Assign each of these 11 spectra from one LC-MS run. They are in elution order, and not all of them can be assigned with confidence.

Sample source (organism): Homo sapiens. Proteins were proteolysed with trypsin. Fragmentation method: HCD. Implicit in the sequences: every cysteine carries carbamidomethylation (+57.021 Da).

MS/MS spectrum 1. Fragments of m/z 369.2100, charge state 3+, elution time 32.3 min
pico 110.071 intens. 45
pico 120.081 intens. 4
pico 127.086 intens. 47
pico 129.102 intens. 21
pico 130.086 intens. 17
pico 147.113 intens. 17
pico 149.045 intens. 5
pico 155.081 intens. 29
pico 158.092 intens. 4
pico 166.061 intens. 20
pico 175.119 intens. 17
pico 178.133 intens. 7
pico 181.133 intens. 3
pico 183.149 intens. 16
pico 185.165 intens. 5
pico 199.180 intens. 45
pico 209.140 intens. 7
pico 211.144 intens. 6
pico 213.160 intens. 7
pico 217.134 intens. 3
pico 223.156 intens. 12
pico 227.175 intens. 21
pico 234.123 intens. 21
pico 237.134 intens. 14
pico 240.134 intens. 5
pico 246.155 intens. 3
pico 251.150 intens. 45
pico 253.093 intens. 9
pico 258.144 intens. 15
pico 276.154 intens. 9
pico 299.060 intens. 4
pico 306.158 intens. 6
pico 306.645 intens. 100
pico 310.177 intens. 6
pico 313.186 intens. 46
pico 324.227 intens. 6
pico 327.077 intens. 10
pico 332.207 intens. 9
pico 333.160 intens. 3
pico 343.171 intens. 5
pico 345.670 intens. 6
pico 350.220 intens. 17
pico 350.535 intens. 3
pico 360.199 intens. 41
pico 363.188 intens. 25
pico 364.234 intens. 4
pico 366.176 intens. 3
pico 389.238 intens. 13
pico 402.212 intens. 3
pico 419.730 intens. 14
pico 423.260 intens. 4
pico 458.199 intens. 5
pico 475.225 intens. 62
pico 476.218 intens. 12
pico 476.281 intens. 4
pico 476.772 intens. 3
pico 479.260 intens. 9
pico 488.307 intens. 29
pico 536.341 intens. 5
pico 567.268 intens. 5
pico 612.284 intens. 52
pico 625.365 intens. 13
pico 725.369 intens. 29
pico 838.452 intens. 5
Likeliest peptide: GPILLHDNAR (0.90)
Formula: C48H80N16O14
Fragment annotation: 175.12 [y1], 246.16 [y2], 360.20 [y3], 475.23 [y4], 612.28 [y5], 306.65 [y5++], 725.37 [y6], 363.19 [y6++], 838.45 [y7], 419.73 [y7++], 155.08 [b2], 158.09 [y1-NH3], 343.17 [y3-NH3], 458.20 [y4-NH3], 127.09 [a2], 183.15 [int(PI-CO)], 199.18 [int(IL-CO)], 211.14 [int(PI)], 223.16 [int(LH-CO)], 227.18 [int(IL)], 251.15 [int(LH)], 253.09 [int(HD)], 324.23 [int(PIL)], 364.23 [int(LLH)], 366.18 [int(LHD)], 479.26 [int(LLHD)], 110.07 [immonium H]

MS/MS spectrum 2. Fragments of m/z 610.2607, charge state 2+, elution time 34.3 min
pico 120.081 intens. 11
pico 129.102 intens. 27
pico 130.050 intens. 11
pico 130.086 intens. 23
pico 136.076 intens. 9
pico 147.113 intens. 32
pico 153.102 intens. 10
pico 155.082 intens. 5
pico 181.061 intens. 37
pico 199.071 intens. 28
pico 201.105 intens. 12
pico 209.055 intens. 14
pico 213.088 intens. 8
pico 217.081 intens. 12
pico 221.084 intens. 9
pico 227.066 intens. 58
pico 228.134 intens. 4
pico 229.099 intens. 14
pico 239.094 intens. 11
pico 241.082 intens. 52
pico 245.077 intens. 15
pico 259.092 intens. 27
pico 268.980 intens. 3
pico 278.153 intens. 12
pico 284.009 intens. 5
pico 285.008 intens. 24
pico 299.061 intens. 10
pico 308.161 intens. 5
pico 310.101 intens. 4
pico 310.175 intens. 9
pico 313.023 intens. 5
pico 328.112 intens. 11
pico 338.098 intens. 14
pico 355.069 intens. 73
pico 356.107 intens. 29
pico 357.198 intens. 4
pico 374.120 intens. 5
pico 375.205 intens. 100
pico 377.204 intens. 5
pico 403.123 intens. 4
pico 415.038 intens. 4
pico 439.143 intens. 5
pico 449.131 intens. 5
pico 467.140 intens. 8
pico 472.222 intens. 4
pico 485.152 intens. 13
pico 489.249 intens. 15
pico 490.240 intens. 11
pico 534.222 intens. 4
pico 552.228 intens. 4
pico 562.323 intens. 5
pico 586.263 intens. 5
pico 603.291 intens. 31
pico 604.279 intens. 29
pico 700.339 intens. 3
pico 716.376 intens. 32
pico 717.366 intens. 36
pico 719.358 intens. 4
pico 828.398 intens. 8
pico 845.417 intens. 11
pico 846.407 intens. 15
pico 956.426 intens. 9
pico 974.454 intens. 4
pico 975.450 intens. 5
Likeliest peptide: EDEELN(+0.98)NPMK (0.85); EDEELNN(+0.98)PMK (0.15)
The doubt is over which residue is modified.
Formula: C49H78N12O22S
Fragment annotation (first sequence): 147.11 [y1], 278.15 [y2], 375.21 [y3], 489.25 [y4], 604.28 [y5], 717.37 [y6], 846.41 [y7], 975.45 [y8], 245.08 [b2], 374.12 [b3], 129.10 [y1-H2O], 130.09 [y1-NH3], 357.20 [y3-H2O], 472.22 [y4-NH3], 700.34 [y6-NH3], 828.40 [y7-H2O], 227.07 [b2-H2O], 356.11 [b3-H2O], 485.15 [b4-H2O], 217.08 [a2], 201.11 [int(PM-CO)], 229.10 [int(PM)], 241.08 [int(EE-H2O)], 259.09 [int(EE)]

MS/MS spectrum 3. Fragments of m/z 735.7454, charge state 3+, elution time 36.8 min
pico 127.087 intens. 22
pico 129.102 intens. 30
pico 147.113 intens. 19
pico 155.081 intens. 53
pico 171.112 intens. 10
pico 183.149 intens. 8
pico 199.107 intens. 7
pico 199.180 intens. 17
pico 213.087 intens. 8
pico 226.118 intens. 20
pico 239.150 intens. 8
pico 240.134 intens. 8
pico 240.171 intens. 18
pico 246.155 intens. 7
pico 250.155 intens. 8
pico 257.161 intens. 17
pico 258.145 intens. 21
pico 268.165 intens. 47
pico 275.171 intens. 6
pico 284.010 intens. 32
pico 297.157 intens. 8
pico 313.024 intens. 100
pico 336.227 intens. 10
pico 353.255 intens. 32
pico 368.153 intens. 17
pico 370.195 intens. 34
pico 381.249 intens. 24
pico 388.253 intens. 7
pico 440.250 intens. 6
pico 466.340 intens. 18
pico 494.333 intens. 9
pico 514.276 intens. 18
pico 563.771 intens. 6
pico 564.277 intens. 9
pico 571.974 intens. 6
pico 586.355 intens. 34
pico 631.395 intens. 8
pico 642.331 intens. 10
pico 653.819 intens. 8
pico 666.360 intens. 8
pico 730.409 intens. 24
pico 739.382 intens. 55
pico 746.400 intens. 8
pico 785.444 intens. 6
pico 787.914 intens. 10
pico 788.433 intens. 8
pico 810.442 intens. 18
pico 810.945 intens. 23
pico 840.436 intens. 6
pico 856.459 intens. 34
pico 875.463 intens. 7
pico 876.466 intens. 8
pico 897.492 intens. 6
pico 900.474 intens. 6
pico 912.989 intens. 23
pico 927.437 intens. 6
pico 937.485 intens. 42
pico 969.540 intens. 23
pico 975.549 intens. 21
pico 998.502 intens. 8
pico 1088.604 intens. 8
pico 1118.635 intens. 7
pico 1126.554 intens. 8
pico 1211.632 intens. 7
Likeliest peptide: GPILLHDNARPHVAQPTLQK (0.99)
Formula: C98H161N31O27
Fragment annotation: 147.11 [y1], 275.17 [y2], 388.25 [y3], 586.36 [y5], 785.44 [y7], 1118.64 [y10], 730.41 [y13++], 787.91 [y14++], 856.46 [y15++], 912.99 [y16++], 969.54 [y17++], 155.08 [b2], 268.17 [b3], 381.25 [b4], 494.33 [b5], 631.40 [b6], 746.40 [b14++], 810.44 [b15++], 129.10 [y1-H2O], 257.16 [y2-H2O], 258.15 [y2-NH3], 250.16 [b3-H2O], 900.47 [b17-H2O++], 127.09 [a2], 240.17 [a3], 353.26 [a4], 466.34 [a5], 297.16 [int(AQP)], 440.25 [int(QPTL)], 810.95 [b15++ isotope]

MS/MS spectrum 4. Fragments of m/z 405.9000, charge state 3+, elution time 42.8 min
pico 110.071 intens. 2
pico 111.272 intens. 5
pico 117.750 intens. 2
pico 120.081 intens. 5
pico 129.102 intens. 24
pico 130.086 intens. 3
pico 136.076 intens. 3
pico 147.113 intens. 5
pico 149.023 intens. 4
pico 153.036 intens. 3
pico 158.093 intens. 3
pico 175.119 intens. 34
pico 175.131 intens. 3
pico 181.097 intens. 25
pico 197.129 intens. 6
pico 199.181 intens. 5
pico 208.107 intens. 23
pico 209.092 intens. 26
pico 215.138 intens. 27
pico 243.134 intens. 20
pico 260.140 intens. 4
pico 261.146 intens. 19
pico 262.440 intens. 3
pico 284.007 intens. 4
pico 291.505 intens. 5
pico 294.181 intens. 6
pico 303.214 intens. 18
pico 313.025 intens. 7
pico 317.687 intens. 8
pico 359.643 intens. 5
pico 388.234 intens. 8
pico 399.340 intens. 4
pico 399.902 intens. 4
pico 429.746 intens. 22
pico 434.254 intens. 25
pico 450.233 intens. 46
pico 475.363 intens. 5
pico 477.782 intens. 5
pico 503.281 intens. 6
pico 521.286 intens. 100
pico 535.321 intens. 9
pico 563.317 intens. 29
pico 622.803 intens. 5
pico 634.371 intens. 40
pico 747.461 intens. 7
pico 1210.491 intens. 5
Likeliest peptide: QPIELLSMKR as its M+1 isotope (0.90)
Formula: C53H95N15O15S
Fragment annotation: 175.12 [y1], 303.21 [y2], 434.25 [y3], 521.29 [y4], 261.15 [y4++], 634.37 [y5], 317.69 [y5++], 158.09 [y1-NH3], 429.75 [y7-H2O++], 208.11 [b2-H2O], 209.09 [b2-NH3], 450.23 [b4-H2O], 563.32 [b5-H2O], 215.14 [int(IE-CO)], 243.13 [int(IE)], 260.14 [int(MK)]

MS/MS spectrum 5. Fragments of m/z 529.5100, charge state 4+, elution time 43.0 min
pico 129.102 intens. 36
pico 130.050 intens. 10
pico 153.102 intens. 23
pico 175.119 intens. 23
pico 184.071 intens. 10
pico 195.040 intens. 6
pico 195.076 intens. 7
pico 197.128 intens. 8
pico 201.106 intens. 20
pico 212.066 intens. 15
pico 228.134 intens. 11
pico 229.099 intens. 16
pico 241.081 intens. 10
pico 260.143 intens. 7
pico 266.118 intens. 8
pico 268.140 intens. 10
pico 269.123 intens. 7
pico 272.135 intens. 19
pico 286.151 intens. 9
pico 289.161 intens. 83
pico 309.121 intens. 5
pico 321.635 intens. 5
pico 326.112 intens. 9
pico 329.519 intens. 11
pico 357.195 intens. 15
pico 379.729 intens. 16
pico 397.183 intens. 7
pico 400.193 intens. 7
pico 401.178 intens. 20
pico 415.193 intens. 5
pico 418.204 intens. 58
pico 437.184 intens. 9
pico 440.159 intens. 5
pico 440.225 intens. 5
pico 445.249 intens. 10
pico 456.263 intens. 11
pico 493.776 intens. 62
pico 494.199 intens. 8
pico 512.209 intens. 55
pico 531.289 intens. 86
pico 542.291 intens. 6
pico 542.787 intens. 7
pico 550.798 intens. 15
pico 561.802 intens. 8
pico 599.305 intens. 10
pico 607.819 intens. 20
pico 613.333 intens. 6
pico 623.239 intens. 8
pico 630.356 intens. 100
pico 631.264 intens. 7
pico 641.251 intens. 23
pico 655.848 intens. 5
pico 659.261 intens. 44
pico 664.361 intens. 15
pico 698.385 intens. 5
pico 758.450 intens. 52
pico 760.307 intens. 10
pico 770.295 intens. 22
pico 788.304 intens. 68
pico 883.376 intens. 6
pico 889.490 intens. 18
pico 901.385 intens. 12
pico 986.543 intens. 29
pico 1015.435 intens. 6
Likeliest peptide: EREDEELNNPMKVLENR (0.99)
Formula: C86H143N27O33S
Fragment annotation: 175.12 [y1], 289.16 [y2], 418.20 [y3], 531.29 [y4], 630.36 [y5], 758.45 [y6], 379.73 [y6++], 889.49 [y7], 445.25 [y7++], 986.54 [y8], 493.78 [y8++], 329.52 [y8+++], 550.80 [y9++], 607.82 [y10++], 664.36 [y11++], 286.15 [b2], 415.19 [b3], 659.26 [b5], 788.30 [b6], 901.39 [b7], 1015.44 [b8], 272.14 [y2-NH3], 400.19 [y3-H2O], 401.18 [y3-NH3], 613.33 [y5-NH3], 599.31 [y10-NH3++], 655.85 [y11-NH3++], 268.14 [b2-H2O], 269.12 [b2-NH3], 397.18 [b3-H2O], 512.21 [b4-H2O], 641.25 [b5-H2O], 770.30 [b6-H2O], 883.38 [b7-H2O], 631.26 [a5], 760.31 [a6], 201.11 [int(PM-CO)], 228.13 [int(LN)], 229.10 [int(PM)], 260.14 [int(MK)], 357.20 [int(PMK)], 456.26 [int(PMKV)], 698.39 [int(PMKVLE)]

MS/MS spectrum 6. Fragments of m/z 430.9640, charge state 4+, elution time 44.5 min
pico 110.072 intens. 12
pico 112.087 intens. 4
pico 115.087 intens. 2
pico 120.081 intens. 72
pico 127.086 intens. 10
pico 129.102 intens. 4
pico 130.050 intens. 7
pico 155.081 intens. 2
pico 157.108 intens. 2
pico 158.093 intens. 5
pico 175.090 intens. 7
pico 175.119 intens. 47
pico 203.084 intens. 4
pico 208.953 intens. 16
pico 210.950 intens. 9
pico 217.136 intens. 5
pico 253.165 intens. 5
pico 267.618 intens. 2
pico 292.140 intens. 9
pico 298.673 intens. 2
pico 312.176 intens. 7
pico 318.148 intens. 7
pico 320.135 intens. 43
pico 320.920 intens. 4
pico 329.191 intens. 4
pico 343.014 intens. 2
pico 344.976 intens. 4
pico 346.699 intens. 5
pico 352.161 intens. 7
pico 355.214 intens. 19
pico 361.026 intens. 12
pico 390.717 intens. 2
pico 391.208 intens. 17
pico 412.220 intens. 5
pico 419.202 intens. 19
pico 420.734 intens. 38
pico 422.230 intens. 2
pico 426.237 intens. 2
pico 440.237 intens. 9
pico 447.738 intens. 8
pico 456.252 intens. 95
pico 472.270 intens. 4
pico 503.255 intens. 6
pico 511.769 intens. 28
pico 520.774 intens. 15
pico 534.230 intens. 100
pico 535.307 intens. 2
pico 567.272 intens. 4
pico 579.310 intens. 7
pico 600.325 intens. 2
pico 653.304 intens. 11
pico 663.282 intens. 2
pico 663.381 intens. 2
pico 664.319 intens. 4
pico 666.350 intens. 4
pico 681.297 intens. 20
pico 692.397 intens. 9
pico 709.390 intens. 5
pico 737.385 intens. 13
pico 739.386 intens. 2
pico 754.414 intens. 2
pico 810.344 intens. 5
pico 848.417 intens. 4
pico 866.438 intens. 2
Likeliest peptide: (-17.03)-QAHVDFEAMLRQHR (0.99)
Formula: C74H113N25O21S
Fragment annotation: 175.12 [y1], 312.18 [y2], 440.24 [y3], 298.67 [y4++], 355.21 [y5++], 420.73 [y6++], 456.25 [y7++], 520.77 [y8++], 320.14 [b3], 419.20 [b4], 534.23 [b5], 267.62 [b5++], 681.30 [b6], 810.34 [b7], 157.11 [y1-H2O], 158.09 [y1-NH3], 579.31 [y4-NH3], 692.40 [y5-NH3], 346.70 [y5-NH3++], 412.22 [y6-NH3++], 447.74 [y7-NH3++], 511.77 [y8-H2O++], 663.28 [b6-H2O], 155.08 [a2], 292.14 [a3], 391.21 [a4], 653.30 [a6], 175.09 [int(AM-CO)], 203.08 [int(AM)], 352.16 [int(HVD)], 472.27 [int(AMLR)], 535.31 [int(LRQH)], 110.07 [immonium H], 112.09 [immonium R-NH3], 120.08 [immonium F]

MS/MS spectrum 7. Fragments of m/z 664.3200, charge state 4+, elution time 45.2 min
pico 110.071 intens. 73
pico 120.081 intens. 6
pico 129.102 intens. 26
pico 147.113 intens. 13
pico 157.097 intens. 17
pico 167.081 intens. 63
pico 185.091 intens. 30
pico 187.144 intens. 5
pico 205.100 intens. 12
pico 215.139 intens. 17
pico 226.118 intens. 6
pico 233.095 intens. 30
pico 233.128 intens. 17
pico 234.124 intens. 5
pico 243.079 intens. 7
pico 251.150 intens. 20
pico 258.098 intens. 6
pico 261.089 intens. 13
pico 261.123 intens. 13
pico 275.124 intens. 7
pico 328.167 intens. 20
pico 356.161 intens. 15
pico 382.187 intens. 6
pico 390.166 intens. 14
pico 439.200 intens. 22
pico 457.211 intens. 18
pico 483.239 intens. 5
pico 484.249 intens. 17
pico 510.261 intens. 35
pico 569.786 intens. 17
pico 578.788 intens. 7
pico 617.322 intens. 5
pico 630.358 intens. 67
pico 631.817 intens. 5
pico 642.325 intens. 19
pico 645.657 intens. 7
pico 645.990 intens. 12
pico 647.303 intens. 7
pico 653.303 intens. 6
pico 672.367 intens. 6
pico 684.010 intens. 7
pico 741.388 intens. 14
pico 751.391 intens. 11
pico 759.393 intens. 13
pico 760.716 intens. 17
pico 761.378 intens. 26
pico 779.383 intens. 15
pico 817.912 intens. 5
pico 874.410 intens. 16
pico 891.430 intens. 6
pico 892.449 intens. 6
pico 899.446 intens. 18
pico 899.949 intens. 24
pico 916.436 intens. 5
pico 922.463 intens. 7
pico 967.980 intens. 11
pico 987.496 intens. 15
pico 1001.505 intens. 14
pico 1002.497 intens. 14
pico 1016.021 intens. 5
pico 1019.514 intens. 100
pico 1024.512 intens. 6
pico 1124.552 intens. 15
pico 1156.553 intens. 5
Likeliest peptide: EMITMLHYDLLHHPYEPSGNKK as its M+1 isotope (0.90)
Formula: C119H181N31O34S2
Fragment annotation: 147.11 [y1], 630.36 [y6], 759.39 [y7], 922.46 [y8], 1019.51 [y9], 510.26 [y9++], 1156.55 [y10], 578.79 [y10++], 817.91 [y14++], 899.45 [y15++], 967.98 [y16++], 645.66 [y16+++], 1024.51 [y17++], 760.72 [y19+++], 631.82 [y21++++], 261.09 [b2], 129.10 [y1-H2O], 741.39 [y7-H2O], 1001.51 [y9-H2O], 1002.50 [y9-NH3], 569.79 [y10-H2O++], 751.39 [y13-H2O++], 1016.02 [y17-NH3++], 243.08 [b2-H2O], 356.16 [b3-H2O], 457.21 [b4-H2O], 233.10 [a2], 157.10 [int(PS-CO)], 167.08 [int(PS-H2O)], 185.09 [int(PS)], 187.14 [int(IT-CO)], 215.14 [int(IT)], 233.13 [int(PY-CO)], 251.15 [int(LH)], 261.12 [int(PY)], 275.12 [int(HH)], 382.19 [int(MLH)], 390.17 [int(PYE)], 483.24 [int(TMLH)], 484.25 [int(PSGNK)], 110.07 [immonium H], 645.99 [y16+++ isotope], 899.95 [y15++ isotope]

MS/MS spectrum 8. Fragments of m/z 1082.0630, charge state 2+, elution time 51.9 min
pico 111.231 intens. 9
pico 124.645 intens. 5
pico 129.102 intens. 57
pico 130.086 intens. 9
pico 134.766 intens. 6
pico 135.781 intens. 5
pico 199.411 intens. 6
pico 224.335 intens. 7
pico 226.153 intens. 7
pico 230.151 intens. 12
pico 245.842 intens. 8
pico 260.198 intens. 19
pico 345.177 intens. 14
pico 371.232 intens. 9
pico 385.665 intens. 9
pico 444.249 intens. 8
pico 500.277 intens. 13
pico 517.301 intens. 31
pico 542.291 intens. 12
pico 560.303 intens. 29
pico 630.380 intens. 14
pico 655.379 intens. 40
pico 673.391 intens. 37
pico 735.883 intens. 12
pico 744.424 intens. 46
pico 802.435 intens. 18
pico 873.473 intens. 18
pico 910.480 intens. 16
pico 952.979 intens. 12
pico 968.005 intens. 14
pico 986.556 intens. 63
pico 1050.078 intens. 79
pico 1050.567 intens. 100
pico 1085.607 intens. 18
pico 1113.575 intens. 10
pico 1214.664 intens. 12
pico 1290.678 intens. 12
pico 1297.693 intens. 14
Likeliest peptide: TKDSKLEM(+15.99)EVLENLQELK (0.99)
Formula: C92H159N23O34S
Fragment annotation: 260.20 [y2], 517.30 [y4], 630.38 [y5], 744.42 [y6], 873.47 [y7], 986.56 [y8], 1085.61 [y9], 1214.66 [y10], 230.15 [b2], 345.18 [b3], 560.30 [b5], 673.39 [b6], 802.44 [b7], 1290.68 [b11], 129.10 [y1-H2O], 130.09 [y1-NH3], 371.23 [y3-H2O], 500.28 [y4-NH3], 542.29 [b5-H2O], 655.38 [b6-H2O], 1113.58 [b10-CH4SO], 444.25 [int(DSKL)]

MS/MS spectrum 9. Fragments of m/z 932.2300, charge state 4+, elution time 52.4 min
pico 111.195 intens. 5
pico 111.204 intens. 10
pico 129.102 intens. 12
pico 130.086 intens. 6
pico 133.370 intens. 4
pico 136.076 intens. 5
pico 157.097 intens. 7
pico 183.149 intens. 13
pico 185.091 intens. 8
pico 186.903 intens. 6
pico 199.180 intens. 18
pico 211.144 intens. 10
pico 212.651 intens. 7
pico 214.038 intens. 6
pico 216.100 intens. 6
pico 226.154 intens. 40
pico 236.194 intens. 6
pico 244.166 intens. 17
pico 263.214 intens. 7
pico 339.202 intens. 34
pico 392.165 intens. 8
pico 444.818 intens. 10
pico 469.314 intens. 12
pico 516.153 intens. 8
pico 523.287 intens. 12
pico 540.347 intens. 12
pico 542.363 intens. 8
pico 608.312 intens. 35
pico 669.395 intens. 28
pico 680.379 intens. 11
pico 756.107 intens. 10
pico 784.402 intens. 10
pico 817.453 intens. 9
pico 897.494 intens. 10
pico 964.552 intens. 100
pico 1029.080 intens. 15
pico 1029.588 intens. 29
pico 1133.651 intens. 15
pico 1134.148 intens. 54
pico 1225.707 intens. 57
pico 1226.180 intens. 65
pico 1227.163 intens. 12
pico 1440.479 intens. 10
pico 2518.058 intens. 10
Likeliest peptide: LLEDSDSEDEAAPSPLQPALRPNPTAILDEAPKPK as its M+1 isotope (0.55)
Fragment annotation: 244.17 [y2], 469.31 [y4], 540.35 [y5], 669.40 [y6], 897.49 [y8], 964.55 [y18++], 1133.65 [y21++], 756.11 [y21+++], 1225.71 [y23++], 817.45 [y23+++], 129.10 [y1-H2O], 130.09 [y1-NH3], 226.15 [y2-H2O], 199.18 [a2], 339.20 [int(PLQ)], 523.29 [int(PSPLQ)], 1134.15 [y21++ isotope]

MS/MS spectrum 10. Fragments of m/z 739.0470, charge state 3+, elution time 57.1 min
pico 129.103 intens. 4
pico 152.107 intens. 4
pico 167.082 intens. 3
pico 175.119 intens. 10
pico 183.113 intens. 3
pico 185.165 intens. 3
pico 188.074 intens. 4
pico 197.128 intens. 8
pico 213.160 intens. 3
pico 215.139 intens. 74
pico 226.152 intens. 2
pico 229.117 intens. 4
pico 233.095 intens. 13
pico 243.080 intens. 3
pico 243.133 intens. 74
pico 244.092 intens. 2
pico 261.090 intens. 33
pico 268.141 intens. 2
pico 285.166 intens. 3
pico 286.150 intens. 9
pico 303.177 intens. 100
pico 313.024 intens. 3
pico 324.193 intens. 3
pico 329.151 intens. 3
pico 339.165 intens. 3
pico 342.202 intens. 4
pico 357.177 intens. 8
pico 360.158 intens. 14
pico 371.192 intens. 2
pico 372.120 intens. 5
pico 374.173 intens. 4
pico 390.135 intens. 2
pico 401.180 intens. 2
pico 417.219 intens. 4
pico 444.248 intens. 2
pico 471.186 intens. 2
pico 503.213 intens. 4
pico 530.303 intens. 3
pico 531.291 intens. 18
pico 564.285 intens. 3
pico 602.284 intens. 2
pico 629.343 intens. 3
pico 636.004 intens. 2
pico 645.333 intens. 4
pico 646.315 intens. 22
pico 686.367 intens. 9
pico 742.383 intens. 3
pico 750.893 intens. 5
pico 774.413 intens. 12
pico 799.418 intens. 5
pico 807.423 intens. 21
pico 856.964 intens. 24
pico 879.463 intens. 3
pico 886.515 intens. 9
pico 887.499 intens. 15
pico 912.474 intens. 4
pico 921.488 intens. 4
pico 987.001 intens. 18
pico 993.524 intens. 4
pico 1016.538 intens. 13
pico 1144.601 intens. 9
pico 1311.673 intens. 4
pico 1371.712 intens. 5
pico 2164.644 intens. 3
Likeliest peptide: LEMEVLENLQELKDLN(+0.98)QR (0.99)
Formula: C94H159N25O34S
Fragment annotation: 175.12 [y1], 303.18 [y2], 531.29 [y4], 646.32 [y5], 774.41 [y6], 887.50 [y7], 444.25 [y7++], 1016.54 [y8], 1144.60 [y9], 629.34 [y10++], 1371.71 [y11], 686.37 [y11++], 750.89 [y12++], 807.42 [y13++], 856.96 [y14++], 921.49 [y15++], 987.00 [y16++], 243.13 [b2], 374.17 [b3], 503.21 [b4], 602.28 [b5], 285.17 [y2-H2O], 286.15 [y2-NH3], 401.18 [y3-NH3], 564.29 [y9-NH3++], 742.38 [y12-NH3++], 912.47 [y15-H2O++], 215.14 [a2], 185.17 [int(VL-CO)], 213.16 [int(VL)], 229.12 [int(EV)], 233.10 [int(EM-CO)], 243.08 [int(EM-H2O)], 244.09 [int(EN)], 261.09 [int(EM)], 324.19 [int(EVL-H2O)], 339.17 [int(LEN-H2O)], 342.20 [int(EVL)], 357.18 [int(LEN)], 360.16 [int(MEV)], 371.19 [int(LQE)], 372.12 [int(EME-H2O)], 390.14 [int(EME)]

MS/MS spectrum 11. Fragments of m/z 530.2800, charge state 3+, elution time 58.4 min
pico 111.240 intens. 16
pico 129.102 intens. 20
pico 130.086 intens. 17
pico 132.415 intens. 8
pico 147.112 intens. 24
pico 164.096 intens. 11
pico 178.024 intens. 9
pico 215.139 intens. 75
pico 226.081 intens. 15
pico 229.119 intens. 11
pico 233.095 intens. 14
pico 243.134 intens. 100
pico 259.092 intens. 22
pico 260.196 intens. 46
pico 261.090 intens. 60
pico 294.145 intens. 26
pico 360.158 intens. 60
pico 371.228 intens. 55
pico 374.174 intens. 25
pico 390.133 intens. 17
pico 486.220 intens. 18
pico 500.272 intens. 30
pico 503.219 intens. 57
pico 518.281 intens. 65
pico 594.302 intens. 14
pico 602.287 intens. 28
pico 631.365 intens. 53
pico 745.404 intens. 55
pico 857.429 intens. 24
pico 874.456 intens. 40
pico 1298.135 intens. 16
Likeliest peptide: LEMEVLENLQ(+0.98)ELK (0.90)
Formula: C69H117N15O25S
Fragment annotation: 147.11 [y1], 260.20 [y2], 518.28 [y4], 631.37 [y5], 745.40 [y6], 874.46 [y7], 243.13 [b2], 374.17 [b3], 503.22 [b4], 602.29 [b5], 129.10 [y1-H2O], 130.09 [y1-NH3], 371.23 [y3-H2O], 500.27 [y4-H2O], 857.43 [y7-NH3], 215.14 [a2], 229.12 [int(EV)], 233.10 [int(EM-CO)], 259.09 [int(Q(+0.98)E)], 261.09 [int(EM)], 360.16 [int(MEV)], 390.13 [int(EME)], 486.22 [int(ENLQ(+0.98))]